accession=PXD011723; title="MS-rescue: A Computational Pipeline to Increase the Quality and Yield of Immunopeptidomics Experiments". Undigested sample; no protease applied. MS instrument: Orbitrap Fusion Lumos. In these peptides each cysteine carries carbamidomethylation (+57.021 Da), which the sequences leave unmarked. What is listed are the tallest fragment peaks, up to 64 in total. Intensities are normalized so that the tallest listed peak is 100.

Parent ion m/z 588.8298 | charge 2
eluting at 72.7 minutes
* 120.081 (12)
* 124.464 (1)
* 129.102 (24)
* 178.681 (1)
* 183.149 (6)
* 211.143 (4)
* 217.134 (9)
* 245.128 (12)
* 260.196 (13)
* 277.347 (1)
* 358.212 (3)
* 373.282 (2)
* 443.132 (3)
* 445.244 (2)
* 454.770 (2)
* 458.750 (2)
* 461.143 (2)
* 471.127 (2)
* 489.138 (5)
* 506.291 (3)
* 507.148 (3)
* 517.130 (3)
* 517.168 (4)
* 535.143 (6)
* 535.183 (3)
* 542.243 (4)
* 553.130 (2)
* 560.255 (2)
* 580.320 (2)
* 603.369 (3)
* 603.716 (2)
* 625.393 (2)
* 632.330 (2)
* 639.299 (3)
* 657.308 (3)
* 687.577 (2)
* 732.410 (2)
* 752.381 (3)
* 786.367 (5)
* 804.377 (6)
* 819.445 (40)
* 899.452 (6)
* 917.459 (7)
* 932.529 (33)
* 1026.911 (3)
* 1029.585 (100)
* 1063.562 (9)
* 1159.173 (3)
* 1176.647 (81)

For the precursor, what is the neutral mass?
The calculation (m/z − 1.00728) × 2 returns 1175.645 Da.

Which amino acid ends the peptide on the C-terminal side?
Leucine or isoleucine [L/I].

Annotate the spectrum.
y_9 (1029.59), precursor (1176.65), y_7 (819.45), y_8 (932.53), y_2 (260.20), b_2 (245.13), immonium F (120.08), a_2 (217.13), b_8 (917.46), internal PI-CO (183.15), b_7 (804.38), b_8-H2O (899.45), b_7-H2O (786.37), internal PI (211.14), b_3 (358.21), y_5 (603.37), internal PISEET (657.31), y_9-H2O²⁺ (506.29), y_6 (732.41), precursor-NH3²⁺ (580.32), b_4 (445.24), y_3 (373.28)

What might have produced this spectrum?
FPISEETIKL, very strong

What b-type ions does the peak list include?
b2, b3, b4, b7 and b8.

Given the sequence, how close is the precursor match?
That is an error of +1.1 ppm, since the calculated m/z is 588.8292.

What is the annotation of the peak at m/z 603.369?
m/z 603.369 is identified as y_5, representing the last 5 residues (ETIKL), charge 1+.

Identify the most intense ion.
The m/z 1029.585 peak is y_9, meaning the last 9 residues (PISEETIKL), charge 1+.